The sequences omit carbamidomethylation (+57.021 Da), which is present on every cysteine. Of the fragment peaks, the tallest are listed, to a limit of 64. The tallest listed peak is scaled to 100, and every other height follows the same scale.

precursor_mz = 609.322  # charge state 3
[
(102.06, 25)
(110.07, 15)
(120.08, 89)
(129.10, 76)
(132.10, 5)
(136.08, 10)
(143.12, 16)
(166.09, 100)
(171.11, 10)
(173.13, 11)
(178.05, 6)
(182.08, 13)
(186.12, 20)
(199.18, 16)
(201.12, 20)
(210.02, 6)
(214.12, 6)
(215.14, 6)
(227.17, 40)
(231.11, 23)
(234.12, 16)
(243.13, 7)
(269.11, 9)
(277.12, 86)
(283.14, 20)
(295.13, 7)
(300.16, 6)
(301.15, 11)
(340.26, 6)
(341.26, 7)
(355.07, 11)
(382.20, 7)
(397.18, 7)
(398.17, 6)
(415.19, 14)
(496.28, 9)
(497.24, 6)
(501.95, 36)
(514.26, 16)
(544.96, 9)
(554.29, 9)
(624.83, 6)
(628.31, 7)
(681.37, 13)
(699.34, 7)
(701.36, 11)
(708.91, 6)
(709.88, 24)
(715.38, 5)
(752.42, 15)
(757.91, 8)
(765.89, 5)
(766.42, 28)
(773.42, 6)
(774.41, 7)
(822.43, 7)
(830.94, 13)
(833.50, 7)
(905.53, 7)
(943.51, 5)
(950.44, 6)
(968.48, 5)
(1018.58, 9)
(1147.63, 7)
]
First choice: DGKNVNAGGHKLGLGLEF, 0.99
Modified residues: none; Formula: C80H128N24O25; Backbone bonds with an ion: 11 of 17; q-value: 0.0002; Protein's organism: Homo sapiens; Order not shown by the fragments: D1-K3, G8-H10, K11-G13
What each peak is:
* 166.09 = y1
* 295.13 = y2
* 301.15 = b3
* 415.19 = b4
* 514.26 = b5
* 628.31 = b6
* 699.34 = b7
* 950.44 = b10
* 624.83 = b13 2+
* 681.37 = b14 2+
* 709.88 = b15 2+
* 766.42 = b16 2+
* 830.94 = b17 2+
* 277.12 = y2-H2O
* 283.14 = b3-H2O
* 397.18 = b4-H2O
* 398.17 = b4-NH3
* 497.24 = b5-NH3
* 701.36 = b15-NH3 2+
* 757.91 = b16-NH3 2+
* 822.43 = b17-NH3 2+
* 143.12 = internal-LG-CO
* 171.11 = internal-LG
* 186.12 = internal-GK
* 214.12 = internal-NV
* 215.14 = internal-LE-CO
* 243.13 = internal-LE
* 102.06 = E immonium
* 110.07 = H immonium
* 120.08 = F immonium

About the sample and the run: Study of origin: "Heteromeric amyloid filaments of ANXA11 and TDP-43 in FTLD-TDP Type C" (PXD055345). Biological source: Homo sapiens. Sample conditions: material: prefrontal cortex, sarkosyl-insoluble filament extract; clinical group: FTLD-TDP type C; extract: sarkosyl-insoluble, chymotrypsin digest; fraction: 4. For digestion, chymotrypsin was used. Spectra from Q Exactive Plus, fragmentation method HCD.